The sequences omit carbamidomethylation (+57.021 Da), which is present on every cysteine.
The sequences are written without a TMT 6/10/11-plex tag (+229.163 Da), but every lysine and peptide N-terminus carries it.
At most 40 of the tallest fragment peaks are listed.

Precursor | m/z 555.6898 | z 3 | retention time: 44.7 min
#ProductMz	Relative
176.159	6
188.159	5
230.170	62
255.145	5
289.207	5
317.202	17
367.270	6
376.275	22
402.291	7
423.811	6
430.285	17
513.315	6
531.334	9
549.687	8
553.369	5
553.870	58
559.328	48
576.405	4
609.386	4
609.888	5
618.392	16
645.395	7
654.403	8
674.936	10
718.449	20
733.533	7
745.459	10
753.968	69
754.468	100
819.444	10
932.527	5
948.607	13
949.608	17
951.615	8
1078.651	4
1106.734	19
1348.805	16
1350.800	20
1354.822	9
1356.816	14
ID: SIEPYLKK [99%]
Formula: C70[13C]12H136N13[15N]3O19
Mass error: -0.3 ppm
Bonds covered: 6 of 7
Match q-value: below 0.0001
Taxon: Mus musculus
Observed mass: 1664.048 Da
Interpreted peaks: 230.17 is intact tag, 289.21 is a1+, 317.20 is b1+, 367.27 is y2++, 376.28 is y1+, 402.29 is a2+, 423.81 is y3++, 430.29 is b2+, 531.33 is a3+, 549.69 is prec-H2O+++, 553.87 is y5++, 559.33 is b3+, 609.39 is y6-H2O++, 609.89 is y6-H2O++ 13C, 618.39 is y6++, 645.40 is b7++, 674.94 is y7++, 733.53 is y2+, 819.44 is b5+, 932.53 is b6+, 1106.73 is y5+

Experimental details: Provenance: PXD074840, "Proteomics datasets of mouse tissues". This one is from Mus musculus. The sample: strain: C57BL/6N; sex: male and female mixed in TMT set. Protease for the digest: trypsin. Spectra were recorded on Orbitrap Exploris 240 using HCD fragmentation.